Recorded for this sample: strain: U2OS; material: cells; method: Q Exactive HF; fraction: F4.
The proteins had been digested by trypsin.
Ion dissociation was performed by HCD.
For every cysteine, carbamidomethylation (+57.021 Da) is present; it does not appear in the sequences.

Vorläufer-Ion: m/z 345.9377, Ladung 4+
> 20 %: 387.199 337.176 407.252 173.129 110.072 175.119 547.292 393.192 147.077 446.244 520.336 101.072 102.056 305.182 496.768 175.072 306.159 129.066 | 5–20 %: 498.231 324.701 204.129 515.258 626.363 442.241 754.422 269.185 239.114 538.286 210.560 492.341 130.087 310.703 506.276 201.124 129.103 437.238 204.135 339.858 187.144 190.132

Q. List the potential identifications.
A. SSLTTHQAIHTGK (very strong, 99%)

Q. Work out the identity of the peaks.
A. 204.135 y2; 305.182 y3; 442.241 y4; 626.363 y6; 754.422 y7; 446.244 y8 2+; 496.768 y9 2+; 547.292 y10 2+; 175.072 b2; 129.103 y1-H2O; 130.087 y1-NH3; 437.238 y8-H2O 2+; 538.286 y10-H2O 2+; 147.077 a2; 101.072 immonium Q; 110.072 immonium H